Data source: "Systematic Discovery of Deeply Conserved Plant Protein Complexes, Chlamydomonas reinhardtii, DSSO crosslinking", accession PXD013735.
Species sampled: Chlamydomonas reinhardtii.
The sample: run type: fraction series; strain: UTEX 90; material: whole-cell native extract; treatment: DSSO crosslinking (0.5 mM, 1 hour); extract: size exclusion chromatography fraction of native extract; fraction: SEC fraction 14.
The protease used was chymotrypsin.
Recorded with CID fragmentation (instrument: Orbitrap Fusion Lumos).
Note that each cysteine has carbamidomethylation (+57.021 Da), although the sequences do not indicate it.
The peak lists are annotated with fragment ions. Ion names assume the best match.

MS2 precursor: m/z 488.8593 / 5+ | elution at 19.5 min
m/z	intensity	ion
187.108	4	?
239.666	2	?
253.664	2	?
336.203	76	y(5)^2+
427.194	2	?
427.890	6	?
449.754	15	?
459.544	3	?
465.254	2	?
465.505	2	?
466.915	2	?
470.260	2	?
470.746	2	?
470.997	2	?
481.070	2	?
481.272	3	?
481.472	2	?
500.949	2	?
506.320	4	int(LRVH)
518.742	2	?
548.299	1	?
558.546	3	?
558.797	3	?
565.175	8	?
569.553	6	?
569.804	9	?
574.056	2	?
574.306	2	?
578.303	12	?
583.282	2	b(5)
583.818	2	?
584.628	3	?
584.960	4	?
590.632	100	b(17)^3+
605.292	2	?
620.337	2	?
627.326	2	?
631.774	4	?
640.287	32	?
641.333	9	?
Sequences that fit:
1. AREPENADKTAKAKGSDLRVHF, weak